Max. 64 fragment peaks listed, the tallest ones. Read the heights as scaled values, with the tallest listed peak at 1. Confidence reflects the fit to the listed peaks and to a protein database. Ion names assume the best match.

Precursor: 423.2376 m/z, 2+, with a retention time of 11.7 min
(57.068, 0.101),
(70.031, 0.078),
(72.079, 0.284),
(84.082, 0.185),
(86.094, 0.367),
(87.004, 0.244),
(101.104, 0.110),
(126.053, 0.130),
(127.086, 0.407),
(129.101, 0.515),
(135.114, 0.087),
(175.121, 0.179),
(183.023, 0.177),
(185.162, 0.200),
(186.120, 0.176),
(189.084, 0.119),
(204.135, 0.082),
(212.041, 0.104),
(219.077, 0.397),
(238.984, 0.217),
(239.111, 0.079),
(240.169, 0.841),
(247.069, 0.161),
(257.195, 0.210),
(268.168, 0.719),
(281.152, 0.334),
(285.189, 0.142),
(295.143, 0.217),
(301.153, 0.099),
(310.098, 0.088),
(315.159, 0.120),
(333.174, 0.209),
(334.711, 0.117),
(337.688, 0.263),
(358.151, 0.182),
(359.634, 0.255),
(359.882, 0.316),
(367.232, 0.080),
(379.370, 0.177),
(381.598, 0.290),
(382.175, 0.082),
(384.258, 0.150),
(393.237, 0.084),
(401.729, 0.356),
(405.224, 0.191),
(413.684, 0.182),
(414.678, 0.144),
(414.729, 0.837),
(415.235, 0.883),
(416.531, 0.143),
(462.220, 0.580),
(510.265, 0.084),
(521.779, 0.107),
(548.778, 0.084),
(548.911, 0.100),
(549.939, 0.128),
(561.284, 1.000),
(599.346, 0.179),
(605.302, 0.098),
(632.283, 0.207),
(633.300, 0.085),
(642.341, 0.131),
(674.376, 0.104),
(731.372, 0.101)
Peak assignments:
204.135 y(2)
333.174 y(3)
462.220 y(4)
561.284 y(5)
281.152 y(5)^2+
674.376 y(6)
337.688 y(6)^2+
285.189 b(2)
384.258 b(3)
642.341 b(5)
129.101 y(1)-H2O
186.120 y(2)-H2O
315.159 y(3)-H2O
268.168 b(2)-NH3
367.232 b(3)-NH3
257.195 a(2)
414.729 p-NH3^2+
72.079 imm V
86.094 imm L/I
415.235 p-NH3^2+ iso1
Suggested sequence: K(carb)LVEEGK (0.90)
Formula: C36H64N10O13; Share of listed intensity explained: 48%

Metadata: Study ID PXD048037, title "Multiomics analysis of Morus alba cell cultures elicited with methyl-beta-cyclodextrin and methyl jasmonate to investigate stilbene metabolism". The material is from Morus alba. The sample: material: suspension culture cells; extract: total protein, phenol extraction, tryptic digest. Peptides were generated by digestion with trypsin. Acquired on 6550 iFunnel Q-TOF LC/MS with CID.